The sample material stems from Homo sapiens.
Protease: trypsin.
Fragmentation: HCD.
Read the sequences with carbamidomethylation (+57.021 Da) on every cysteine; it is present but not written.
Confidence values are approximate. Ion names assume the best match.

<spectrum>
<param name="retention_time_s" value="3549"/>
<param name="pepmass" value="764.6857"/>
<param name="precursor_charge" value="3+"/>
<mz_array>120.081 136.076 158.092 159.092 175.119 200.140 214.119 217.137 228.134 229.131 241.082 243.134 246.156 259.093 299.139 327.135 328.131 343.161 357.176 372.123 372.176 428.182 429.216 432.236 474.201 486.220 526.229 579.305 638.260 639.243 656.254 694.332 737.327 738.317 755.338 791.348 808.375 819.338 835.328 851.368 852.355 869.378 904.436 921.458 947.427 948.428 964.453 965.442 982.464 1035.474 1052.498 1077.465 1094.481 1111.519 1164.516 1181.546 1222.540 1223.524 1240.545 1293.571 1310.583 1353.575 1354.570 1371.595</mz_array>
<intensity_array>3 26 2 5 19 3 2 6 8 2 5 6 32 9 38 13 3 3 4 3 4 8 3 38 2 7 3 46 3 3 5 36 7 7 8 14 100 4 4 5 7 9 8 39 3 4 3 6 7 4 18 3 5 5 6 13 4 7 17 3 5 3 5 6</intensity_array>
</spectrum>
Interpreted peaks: 120.081 = F immonium; 136.076 = Y immonium; 158.092 = y1-NH3; 159.092 = W immonium; 175.119 = y1; 200.140 = int(NL-CO); 214.119 = int(NV); 228.134 = int(NL); 229.131 = y2-NH3; 241.082 = int(EE-H2O); 243.134 = int(LE); 246.156 = y2; 259.093 = int(EE); 299.139 = a2; 327.135 = b2; 343.161 = int(LND); 357.176 = int(NLE); 372.176 = int(LEE); 428.182 = b3; 432.236 = y3; 474.201 = int(MLND); 486.220 = int(NLEE); 579.305 = y4; 638.260 = b6-H2O; 639.243 = b6-NH3; 694.332 = y5; 737.327 = b7-H2O; 738.317 = b7-NH3; 755.338 = b7; 791.348 = y6-NH3; 808.375 = y6; 851.368 = b8-H2O; 852.355 = b8-NH3; 869.378 = b8; 921.458 = y7; 964.453 = b9-H2O; 965.442 = b9-NH3; 982.464 = b9; 1035.474 = y8-NH3; 1052.498 = y8; 1094.481 = b10-NH3; 1164.516 = y9-NH3; 1181.546 = y9; 1222.540 = b11-H2O; 1223.524 = b11-NH3; 1240.545 = b11; 1310.583 = y10; 1353.575 = b12-H2O; 1354.570 = b12-NH3; 1371.595 = b12
Best hit: YYTGGNVNLEEMLNDFWAR, near certain
Calculated mass: 2291.0317 Da; Precursor mass error: +1.5 ppm; Explained intensity: 92%; From protein: Glypican-6 (GPC6, Q9Y625); Organism: Homo sapiens; Precursor neutral mass: 2291.035 Da; Stretches of unproven order: G4-V7